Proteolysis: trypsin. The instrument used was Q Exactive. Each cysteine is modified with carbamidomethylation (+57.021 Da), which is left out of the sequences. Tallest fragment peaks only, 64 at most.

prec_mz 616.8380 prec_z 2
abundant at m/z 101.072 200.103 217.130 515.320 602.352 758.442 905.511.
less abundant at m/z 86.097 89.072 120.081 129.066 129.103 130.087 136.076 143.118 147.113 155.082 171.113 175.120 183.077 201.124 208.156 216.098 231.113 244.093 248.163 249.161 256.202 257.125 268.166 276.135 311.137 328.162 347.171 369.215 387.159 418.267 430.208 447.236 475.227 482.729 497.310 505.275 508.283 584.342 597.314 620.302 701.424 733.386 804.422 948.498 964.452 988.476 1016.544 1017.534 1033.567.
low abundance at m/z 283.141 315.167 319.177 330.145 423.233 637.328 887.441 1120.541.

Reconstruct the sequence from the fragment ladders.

The precursor is at m/z 616.8380, its charge is 2+, and its neutral mass is 1231.661 Da.

y-ion series, C-terminus onward, starting at 19.018 (water plus a proton):
y1 147.113: +128.095 = K
y2 248.163: +101.050 = T
y4 418.267: +170.104 = a gap that fits A + V, or G + L/I (order open)
y5 515.320: +97.053 = P
y6 602.352: +87.032 = S
y7 701.424: +99.072 = V
y8 758.442: +57.018 = G
y9 905.511: +147.069 = F
y10 1033.567: +128.056 = Q
From the last y ion to the whole peptide (MH+): 199.10 = a gap that fits A + Q (order open)

b ladder, read from the N-terminal end, beginning with a proton (1.007):
b? 129.066: +128.059 = a gap that fits Q, or A + G (order open)
b? 200.103: +71.037 = A
b? 328.162: +128.059 = Q
b? 475.227: +147.065 = F

From these steps alone: <gap 128.059>AQFGVSP<gap 170.104>TK.

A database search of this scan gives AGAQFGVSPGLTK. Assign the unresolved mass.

AG accounts for the 128.059 gap (calc. 128.059).
GL accounts for the 170.104 gap (calc. 170.106).
Its calculated mass is 1231.656 Da, and the precursor gives 1231.661.

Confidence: 99%
Fragment matches:
mz,ion
147.113,y1
248.163,y2
418.267,y4
515.320,y5
602.352,y6
701.424,y7
758.442,y8
905.511,y9
1033.567,y10
129.066,b2
200.103,b3
328.162,b4
475.227,b5
129.103,y1-H2O
130.087,y1-NH3
497.310,y5-H2O
584.342,y6-H2O
1016.544,y10-NH3
508.283,y10-H2O++
311.137,b4-NH3
101.072,a2
447.236,a5
143.118,internal GL-CO
155.082,internal PG
171.113,internal GL
257.125,internal GAQ
268.166,internal PGL
276.135,internal QF
347.171,internal AQF
369.215,internal PGLT
86.097,imm. L/I
120.081,imm. F